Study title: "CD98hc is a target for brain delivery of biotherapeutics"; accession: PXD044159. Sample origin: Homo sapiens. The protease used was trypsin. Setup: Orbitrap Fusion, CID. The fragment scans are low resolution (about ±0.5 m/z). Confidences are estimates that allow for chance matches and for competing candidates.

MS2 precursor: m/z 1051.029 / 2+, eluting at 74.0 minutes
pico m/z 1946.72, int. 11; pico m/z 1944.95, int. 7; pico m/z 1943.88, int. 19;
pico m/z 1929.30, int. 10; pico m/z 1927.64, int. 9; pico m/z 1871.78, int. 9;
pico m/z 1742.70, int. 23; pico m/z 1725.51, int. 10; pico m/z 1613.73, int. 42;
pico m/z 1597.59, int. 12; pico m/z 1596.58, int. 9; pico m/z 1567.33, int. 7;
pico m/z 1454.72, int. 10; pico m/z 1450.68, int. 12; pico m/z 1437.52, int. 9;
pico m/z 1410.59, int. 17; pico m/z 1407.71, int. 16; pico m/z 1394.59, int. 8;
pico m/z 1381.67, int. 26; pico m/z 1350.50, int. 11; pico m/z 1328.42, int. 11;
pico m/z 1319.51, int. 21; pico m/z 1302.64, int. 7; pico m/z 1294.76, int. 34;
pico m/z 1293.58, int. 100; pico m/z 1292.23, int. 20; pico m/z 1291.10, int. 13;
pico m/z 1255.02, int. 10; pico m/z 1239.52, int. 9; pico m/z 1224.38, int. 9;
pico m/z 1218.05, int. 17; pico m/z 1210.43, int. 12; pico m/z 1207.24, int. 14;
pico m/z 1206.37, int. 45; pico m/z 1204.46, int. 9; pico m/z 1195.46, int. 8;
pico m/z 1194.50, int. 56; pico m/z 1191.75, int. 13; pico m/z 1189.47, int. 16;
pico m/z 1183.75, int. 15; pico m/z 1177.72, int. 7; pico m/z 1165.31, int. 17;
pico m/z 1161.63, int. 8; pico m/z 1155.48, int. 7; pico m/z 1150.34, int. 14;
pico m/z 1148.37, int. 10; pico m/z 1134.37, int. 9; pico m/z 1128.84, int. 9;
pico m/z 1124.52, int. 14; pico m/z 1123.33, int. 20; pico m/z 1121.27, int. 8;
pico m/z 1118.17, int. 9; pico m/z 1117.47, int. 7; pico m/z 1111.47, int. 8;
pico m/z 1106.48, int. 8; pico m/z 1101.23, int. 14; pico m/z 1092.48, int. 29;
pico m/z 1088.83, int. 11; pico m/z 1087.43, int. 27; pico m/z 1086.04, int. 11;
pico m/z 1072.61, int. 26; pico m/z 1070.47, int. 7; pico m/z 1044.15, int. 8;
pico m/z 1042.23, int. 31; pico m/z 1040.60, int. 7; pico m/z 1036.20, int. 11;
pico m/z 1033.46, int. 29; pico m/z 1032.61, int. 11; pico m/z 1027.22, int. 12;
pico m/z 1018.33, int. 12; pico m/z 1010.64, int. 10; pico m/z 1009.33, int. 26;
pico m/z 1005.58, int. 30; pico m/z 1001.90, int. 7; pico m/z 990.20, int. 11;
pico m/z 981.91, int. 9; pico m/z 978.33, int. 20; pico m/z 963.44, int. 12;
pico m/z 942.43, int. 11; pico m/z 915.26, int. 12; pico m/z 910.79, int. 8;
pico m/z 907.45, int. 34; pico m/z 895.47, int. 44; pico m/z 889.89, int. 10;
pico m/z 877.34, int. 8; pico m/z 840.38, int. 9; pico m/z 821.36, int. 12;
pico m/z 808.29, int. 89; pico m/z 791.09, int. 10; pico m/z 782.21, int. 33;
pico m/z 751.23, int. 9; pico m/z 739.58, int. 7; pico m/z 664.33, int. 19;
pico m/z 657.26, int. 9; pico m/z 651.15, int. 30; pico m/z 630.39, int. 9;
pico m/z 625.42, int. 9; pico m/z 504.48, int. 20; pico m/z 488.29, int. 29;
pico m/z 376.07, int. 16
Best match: (tmt)-EEYMLNNAVGSC(cam)QK(tmt)
Estimated confidence: 99%
Modified residues: a TMT 6/10/11-plex tag on the N-terminus, carbamidomethylation on C12 and a TMT 6/10/11-plex tag on K14
Formula: C83[13C]8H147N21[15N]2O29S2
Calculated mass: 2100.0386 Da
Explained intensity: 53%
Backbone bonds with an ion: 13 of 13
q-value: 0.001
Protein match: 3-hydroxyisobutyryl-CoA hydrolase, mitochondrial (HIBCH, Q6NVY1)
Position in protein: 120-133
Taxon: Homo sapiens
Measured neutral mass: 2100.043 Da
Order not shown by the fragments: none
Peak identities: 376.07 -> y1; 664.33 -> y3; 751.23 -> y4; 808.29 -> y5; 907.45 -> y6; 978.33 -> y7; 1092.48 -> y8; 1206.37 -> y9; 1319.51 -> y10; 1450.68 -> y11; 1613.73 -> y12; 1742.70 -> y13; 488.29 -> b2; 651.15 -> b3; 782.21 -> b4; 895.47 -> b5; 1009.33 -> b6; 1123.33 -> b7; 1194.50 -> b8; 1293.58 -> b9; 1350.50 -> b10; 1437.52 -> b11; 1597.59 -> b12; 1725.51 -> b13; 1189.47 -> y9-17; 1302.64 -> y10-17; 1596.58 -> y12-17; 877.34 -> b5-18; 1106.48 -> b7-17; 1042.23 -> precursor-18(2+); 1124.52 -> b7 M+1; 1195.46 -> b8 M+1; 1207.24 -> y9 M+1; 1294.76 -> b9 M+1